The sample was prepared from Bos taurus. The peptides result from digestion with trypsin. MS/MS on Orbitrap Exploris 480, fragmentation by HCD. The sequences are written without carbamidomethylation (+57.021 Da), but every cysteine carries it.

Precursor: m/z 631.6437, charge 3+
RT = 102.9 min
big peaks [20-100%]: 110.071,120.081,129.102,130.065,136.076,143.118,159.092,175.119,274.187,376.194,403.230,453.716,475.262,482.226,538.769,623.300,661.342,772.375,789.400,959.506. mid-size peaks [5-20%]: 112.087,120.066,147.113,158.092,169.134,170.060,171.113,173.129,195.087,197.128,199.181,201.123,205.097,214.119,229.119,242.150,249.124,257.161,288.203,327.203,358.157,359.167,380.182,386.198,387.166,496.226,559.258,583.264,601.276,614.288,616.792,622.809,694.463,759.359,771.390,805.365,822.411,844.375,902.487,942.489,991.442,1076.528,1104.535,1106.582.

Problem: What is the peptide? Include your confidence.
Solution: HGYKDWFGIQWVSNR
Confidence: 99%
Close rivals: none

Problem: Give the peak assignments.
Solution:
ion	m/z
y5	661.342
imm H	110.071
y6	789.400
imm F	120.081
y1	175.119
y4	475.262
imm W	159.092
y8	959.506
imm Y	136.076
y3	376.194
y6-NH3	772.375
GI-CO internal	143.118
b8	991.442
y6-H2O(2+)	386.198
b2	195.087
GI internal	171.113
y1-NH3	158.092
y9	1106.582
FG internal	205.097
y3-NH3	359.167
y7	902.487
b5	601.276
b5-H2O	583.264
y6-H2O	771.390
b8(2+)	496.226
imm R-NH3	112.087
IQ internal	242.150
a9	1076.528
b10(2+)	616.792
y8-NH3	942.489
b9	1104.535

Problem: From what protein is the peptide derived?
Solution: Rod outer segment membrane protein 1 (ROM1, P52205), residues 172 to 186.

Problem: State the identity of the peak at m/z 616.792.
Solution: You are looking at b10(2+) at m/z 616.792, which corresponds to the first 10 residues (HGYKDWFGIQ), charge 2+.

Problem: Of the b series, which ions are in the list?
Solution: b2, b5, b8, b9 and b10.

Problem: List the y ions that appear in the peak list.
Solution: y1, y3, y4, y5, y6, y7, y8 and y9.